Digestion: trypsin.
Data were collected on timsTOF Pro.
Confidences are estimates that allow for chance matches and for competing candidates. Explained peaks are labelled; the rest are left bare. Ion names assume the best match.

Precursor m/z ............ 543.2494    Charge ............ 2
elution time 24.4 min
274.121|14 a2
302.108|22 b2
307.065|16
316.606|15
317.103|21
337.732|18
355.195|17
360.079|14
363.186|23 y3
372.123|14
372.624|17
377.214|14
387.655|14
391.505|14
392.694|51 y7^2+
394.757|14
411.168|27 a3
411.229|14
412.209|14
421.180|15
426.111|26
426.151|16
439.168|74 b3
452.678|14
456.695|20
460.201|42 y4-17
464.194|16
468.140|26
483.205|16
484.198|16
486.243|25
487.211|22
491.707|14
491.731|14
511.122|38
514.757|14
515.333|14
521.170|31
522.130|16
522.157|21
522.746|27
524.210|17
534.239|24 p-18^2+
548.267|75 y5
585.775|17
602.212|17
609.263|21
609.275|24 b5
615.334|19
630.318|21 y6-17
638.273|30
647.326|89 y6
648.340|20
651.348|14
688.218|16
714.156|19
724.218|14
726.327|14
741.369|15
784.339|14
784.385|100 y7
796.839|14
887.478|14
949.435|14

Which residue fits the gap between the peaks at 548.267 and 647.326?
Gap: 99.059 | Match: valine (V) | Residue mass: 99.068

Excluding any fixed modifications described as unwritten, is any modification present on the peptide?
No, none to report.

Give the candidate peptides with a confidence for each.
DWHVANTDK
Match probability: 95%

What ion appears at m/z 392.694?
At m/z 392.694 the ion is y7^2+, which denotes the last 7 residues (HVANTDK), charge 2+.